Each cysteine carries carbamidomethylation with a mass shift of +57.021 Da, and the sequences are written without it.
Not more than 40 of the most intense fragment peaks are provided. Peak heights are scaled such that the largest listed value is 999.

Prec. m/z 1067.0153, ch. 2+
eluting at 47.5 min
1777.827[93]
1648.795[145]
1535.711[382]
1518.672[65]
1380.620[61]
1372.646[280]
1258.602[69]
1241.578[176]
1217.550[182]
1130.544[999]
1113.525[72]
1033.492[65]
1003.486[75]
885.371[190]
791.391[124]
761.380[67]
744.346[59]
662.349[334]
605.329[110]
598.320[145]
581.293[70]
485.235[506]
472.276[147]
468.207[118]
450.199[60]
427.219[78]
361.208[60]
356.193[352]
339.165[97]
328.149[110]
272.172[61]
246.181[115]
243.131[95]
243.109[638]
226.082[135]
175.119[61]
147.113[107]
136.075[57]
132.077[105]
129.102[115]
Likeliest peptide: NQLEIYNQPNQEGPFDVK - 99%
Chemical formula: C94H141N25O32
Precursor error: -0.7 ppm
Backbone bonds with an ion: 14 of 17
Source protein: Dystrophin (DMD, P11532)
Protein positions: 2349-2366
Organism: Homo sapiens
Precursor neutral mass: 2132.016 Da
Order not fixed by the main ion series: N1-Q2, N10-Q11, P14-F15
Fragment assignments:
1777.827[93] y15+
1648.795[145] y14+
1535.711[382] y13+
1518.672[65] y13-NH3+
1380.620[61] ?
1372.646[280] y12+
1258.602[69] y11+
1241.578[176] y11-NH3+
1217.550[182] ?
1130.544[999] y10+
1113.525[72] y10-NH3+
1033.492[65] y9+
1003.486[75] b8+
885.371[190] ?
791.391[124] y7+
761.380[67] b6+
744.346[59] ?
662.349[334] y6+
605.329[110] y5+
598.320[145] b5+
581.293[70] b5-NH3+
485.235[506] b4+
472.276[147] ?
468.207[118] b4-NH3+
450.199[60] ?
427.219[78] ?
361.208[60] y3+
356.193[352] b3+
339.165[97] b3-NH3+
328.149[110] ?
272.172[61] ?
246.181[115] y2+
243.131[95] int LE
243.109[638] b2+
226.082[135] b2-NH3+
175.119[61] ?
147.113[107] y1+
136.075[57] Y immonium
132.077[105] ?
129.102[115] y1-H2O+

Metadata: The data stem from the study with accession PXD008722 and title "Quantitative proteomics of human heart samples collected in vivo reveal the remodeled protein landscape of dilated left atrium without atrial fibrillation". Organism of origin: Homo sapiens. Sample conditions: material: right atrium biopsy; clinical group: mitral valve regurgitation; fraction: 4. The proteins were cleaved with trypsin. The mass spectrometer used was Q Exactive, with HCD as the fragmentation method.